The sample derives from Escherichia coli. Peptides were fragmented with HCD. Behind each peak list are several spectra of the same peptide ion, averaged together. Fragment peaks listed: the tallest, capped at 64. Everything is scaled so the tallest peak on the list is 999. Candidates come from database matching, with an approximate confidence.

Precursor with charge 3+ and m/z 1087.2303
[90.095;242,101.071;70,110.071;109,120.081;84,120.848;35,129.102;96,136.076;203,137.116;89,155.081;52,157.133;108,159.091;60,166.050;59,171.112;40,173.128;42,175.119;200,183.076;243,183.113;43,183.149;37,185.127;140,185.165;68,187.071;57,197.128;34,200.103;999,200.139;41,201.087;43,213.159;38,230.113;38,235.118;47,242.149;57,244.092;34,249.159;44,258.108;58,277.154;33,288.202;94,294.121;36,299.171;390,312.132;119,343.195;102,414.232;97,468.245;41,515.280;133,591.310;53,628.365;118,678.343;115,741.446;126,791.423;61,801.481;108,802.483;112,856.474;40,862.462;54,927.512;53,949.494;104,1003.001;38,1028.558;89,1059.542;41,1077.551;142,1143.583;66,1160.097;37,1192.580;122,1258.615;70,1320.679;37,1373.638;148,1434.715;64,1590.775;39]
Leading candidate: AQVINTN[Deamidated]SLSLITQNNINKN[Deamidated]QSALSSSIER
Confidence: less likely
Not ruled out: AQVIN[Deamidated]TNSLSLITQNNINKN[Deamidated]QSALSSSIER (less likely); AQVINTNSLSLITQN[Deamidated]NINKN[Deamidated]QSALSSSIER (less likely); AQVINTNSLSLITQNN[Deamidated]INKN[Deamidated]QSALSSSIER (less likely)
Protein: Flagellin (fliC, P04949); Residues: 2-31; Taxon: Escherichia coli
Ions assigned for the leading candidate: 101.071 = immonium Q; 157.133 = internal AL-CO; 175.119 = y1; 183.076 = b2-NH3; 185.127 = internal AL; 185.165 = internal VI-CO; 200.103 = b2; 213.159 = internal VI; 230.113 = internal TQ; 244.092 = internal N[Deamidated]Q; 299.171 = b3; 343.195 = internal ITQ; 591.310 = y5; 678.343 = y6; 791.423 = y7; 862.462 = y8; 949.494 = y9; 1003.001 = y18^2; 1059.542 = y19^2; 1077.551 = y10; 1192.580 = y11; 1320.679 = y12; 1434.715 = y13